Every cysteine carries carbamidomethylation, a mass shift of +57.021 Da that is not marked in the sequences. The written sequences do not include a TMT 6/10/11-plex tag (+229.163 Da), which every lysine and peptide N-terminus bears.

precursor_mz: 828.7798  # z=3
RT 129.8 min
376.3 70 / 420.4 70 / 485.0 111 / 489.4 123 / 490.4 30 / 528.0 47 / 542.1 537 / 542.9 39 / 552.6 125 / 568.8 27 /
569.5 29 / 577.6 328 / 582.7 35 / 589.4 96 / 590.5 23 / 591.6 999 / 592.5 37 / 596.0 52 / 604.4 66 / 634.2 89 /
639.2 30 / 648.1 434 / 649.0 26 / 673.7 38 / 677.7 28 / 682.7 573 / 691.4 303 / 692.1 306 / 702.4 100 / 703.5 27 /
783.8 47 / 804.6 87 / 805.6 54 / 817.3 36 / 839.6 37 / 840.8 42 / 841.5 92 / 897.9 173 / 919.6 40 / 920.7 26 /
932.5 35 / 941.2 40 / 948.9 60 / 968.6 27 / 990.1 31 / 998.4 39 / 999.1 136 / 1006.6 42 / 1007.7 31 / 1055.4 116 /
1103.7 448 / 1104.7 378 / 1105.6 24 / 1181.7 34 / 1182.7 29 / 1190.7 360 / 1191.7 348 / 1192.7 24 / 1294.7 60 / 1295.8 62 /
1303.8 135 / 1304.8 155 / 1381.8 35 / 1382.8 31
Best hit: TEEIHENVISPSDLSDIK, probability 99%
Molecular formula: C102[13C]8H180N24[15N]2O38
Calculated mass: 2483.3161 Da
Intensity explained: 66%
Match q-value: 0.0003
Protein: Alpha-2-macroglobulin receptor-associated protein (LRPAP1, P30533)
Stretches of unproven order: T1-E3
Fragment annotation:
- y1, 376.3
- b5^2, 420.4
- b6^2, 485.0
- y2, 489.4
- y2 M+1, 490.4
- b7^2, 542.1
- y8^2, 552.6
- b3, 589.4
- b3 M+1, 590.5
- b8^2, 591.6
- y9^2, 596.0
- y3, 604.4
- b9^2, 648.1
- y4 or b10^2, 691.4
- b4, 702.4
- b4 M+1, 703.5
- y5, 804.6
- y5 M+1, 805.6
- b5, 839.6
- b14^2, 897.9
- y6, 919.6
- y6 M+1, 920.7
- b15^2, 941.2
- b6, 968.6
- y7, 1006.6
- y7 M+1, 1007.7
- b17^2, 1055.4
- y8, 1103.7
- y8 M+1, 1104.7
- b8, 1181.7
- b8 M+1, 1182.7
- y9, 1190.7
- b9, 1294.7
- y10, 1303.8
- b10, 1381.8
- b10 M+1, 1382.8

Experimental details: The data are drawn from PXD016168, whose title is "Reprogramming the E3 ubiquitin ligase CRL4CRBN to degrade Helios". This one is from Homo sapiens. Sample conditions: run type: fraction series; strain: Jurkat; material: cells; health: T-cell acute lymphoblastic leukemia cell line; time: 4 hours; tmt channels: vehicle (DMSO) x3, ALV1 1 µM, ALV2 1 µM; fraction: 13. Cleaved with trypsin. The fragmentation method was CID, and the measurements were made on Orbitrap Fusion Lumos. Fragment m/z values are accurate only to about 0.5.